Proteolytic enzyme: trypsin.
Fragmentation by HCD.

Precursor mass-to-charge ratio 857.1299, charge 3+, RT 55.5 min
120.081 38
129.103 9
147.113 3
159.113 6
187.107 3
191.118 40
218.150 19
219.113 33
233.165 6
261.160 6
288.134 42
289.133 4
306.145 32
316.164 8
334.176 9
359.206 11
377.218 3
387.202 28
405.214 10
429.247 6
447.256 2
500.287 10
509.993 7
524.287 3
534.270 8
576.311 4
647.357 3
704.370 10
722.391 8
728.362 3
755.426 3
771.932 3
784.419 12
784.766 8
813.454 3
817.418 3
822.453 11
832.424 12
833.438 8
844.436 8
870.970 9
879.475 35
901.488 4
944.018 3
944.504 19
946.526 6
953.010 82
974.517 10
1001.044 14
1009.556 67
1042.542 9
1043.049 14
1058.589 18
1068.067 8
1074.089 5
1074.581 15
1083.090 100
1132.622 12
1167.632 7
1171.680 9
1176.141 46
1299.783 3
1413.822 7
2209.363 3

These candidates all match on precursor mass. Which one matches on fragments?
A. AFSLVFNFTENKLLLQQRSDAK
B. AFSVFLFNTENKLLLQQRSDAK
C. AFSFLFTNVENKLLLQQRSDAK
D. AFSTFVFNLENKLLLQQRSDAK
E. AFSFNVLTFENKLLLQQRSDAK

Answer: B

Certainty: confident
Ion assignments:
immonium F 120.081
y1-H2O 129.103
y1 147.113
internal SV-CO 159.113
internal SV 187.107
a2 191.118
y2 218.150
b2 219.113
internal FL-CO 233.165
internal FL 261.160
b3-H2O 288.134
b3 306.145
internal FSV-H2O 316.164
internal FSV 334.176
a4 377.218
b4-H2O 387.202
b4 405.214
internal SVFL 447.256
b5-H2O 534.270
y5 576.311
b6-H2O 647.357
y6 704.370
y13^2 771.932
y14-H2O^2 813.454
y14^2 822.453
y7 832.424
y15-NH3^2 870.970
y15^2 879.475
y16-H2O^2 944.018
y16-NH3^2 944.504
y16^2 953.010
y17-NH3^2 1001.044
y17^2 1009.556
y9 1058.589
y18-H2O^2 1074.089
y18-NH3^2 1074.581
y18^2 1083.090
y19^2 1132.622
y10 1171.680
y20^2 1176.141
y11 1299.783
y12 1413.822